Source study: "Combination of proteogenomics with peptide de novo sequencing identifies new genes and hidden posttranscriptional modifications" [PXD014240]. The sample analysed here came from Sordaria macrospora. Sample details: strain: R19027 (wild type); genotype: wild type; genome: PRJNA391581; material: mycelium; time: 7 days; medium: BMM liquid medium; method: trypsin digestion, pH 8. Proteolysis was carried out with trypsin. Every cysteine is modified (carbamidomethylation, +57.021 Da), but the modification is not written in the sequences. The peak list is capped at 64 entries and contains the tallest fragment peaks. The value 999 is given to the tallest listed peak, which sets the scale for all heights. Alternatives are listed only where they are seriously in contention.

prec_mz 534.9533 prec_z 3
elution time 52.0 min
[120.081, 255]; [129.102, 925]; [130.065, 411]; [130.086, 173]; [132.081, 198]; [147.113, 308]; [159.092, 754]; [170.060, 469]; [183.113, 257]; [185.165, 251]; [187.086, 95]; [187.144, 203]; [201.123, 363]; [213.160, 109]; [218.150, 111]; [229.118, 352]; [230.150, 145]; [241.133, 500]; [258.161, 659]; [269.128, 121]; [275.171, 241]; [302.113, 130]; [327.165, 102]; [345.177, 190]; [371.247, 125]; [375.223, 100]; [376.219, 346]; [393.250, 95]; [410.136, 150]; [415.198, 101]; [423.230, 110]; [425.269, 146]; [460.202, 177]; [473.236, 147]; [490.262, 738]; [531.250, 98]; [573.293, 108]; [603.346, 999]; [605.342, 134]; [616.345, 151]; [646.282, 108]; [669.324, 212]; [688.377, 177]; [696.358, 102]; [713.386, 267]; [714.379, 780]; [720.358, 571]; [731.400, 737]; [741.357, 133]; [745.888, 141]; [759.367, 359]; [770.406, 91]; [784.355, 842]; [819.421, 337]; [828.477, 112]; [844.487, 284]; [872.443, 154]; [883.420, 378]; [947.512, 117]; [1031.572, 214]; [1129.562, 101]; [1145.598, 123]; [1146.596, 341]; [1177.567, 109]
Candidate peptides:
#1 LDTKDWLQINTGAK	very high, 99%
Mods: none
Calculated monoisotopic mass: 1601.8413 Da
Precursor mass error: -2.0 ppm
Protein match: Uncharacterized protein (SMACR_01567, A0A8S9A1I9)
Neutral mass: 1601.838 Da
Residues the ladder does not order: L1-D2, T3-K4
Interpreted peaks:
m/z 147.113: y1 +K
m/z 218.150: y2 +A
m/z 275.171: y3 +G
m/z 376.219: y4 +T
m/z 490.262: y5 +N
m/z 603.346: y6 +I
m/z 731.400: y7 +Q
m/z 844.487: y8 +L
m/z 1145.598: y10 +DW
m/z 229.118: b2 +LD
m/z 573.293: b5 +TKD
m/z 759.367: b6 +W
m/z 872.443: b7 +L
m/z 129.102: y1-H2O
m/z 130.086: y1-NH3
m/z 473.236: y5-NH3
m/z 714.379: y7-NH3
m/z 741.357: b6-H2O
m/z 720.358: b13-NH3^2
m/z 201.123: a2
m/z 230.150: internal-TK
m/z 302.113: internal-DW
m/z 327.165: internal-DTK-H2O
m/z 345.177: internal-DTK
m/z 415.198: internal-DWL
m/z 460.202: internal-DTKD
m/z 159.092: immonium W
Apparently also in the isolation window: WVDFM[Oxidation]VEK, 2+, precursor 535.25. Ions: y3 375.223, y5 669.324, y6 784.355, y7 883.420